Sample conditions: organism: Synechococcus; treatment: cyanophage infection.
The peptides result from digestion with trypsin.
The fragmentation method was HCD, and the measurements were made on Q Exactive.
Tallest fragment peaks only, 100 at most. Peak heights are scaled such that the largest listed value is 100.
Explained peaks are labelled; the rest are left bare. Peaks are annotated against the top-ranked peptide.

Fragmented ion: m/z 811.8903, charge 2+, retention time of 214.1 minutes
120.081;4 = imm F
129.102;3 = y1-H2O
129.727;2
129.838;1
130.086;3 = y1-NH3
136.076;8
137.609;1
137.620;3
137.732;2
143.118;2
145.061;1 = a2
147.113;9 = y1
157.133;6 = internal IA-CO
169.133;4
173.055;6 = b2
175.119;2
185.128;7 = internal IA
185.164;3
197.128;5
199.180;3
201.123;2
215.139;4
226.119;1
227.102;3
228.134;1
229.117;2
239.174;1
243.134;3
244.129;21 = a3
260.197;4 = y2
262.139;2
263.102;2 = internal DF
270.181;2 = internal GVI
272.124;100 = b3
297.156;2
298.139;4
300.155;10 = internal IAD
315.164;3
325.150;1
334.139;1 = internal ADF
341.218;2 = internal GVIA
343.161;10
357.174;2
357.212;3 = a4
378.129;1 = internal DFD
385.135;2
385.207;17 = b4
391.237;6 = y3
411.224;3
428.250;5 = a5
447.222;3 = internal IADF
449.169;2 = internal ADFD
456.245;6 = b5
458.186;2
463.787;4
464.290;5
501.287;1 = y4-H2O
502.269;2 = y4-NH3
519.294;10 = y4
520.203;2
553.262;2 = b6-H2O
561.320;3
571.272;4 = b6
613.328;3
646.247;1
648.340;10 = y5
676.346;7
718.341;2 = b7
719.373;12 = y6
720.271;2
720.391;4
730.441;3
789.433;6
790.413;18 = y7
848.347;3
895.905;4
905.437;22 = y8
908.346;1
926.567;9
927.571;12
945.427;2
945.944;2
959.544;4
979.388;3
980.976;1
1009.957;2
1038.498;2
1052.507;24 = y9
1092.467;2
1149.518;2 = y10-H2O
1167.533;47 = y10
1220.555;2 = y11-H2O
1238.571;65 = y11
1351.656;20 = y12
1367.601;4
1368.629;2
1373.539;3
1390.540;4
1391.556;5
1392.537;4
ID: DGVIADFDAAEQMLK
ID confidence: 99%
Calculated mass: 1621.7658 Da | Intensity explained: 70% | Neutral mass: 1621.766 Da | Order not shown by the fragments: D1-G2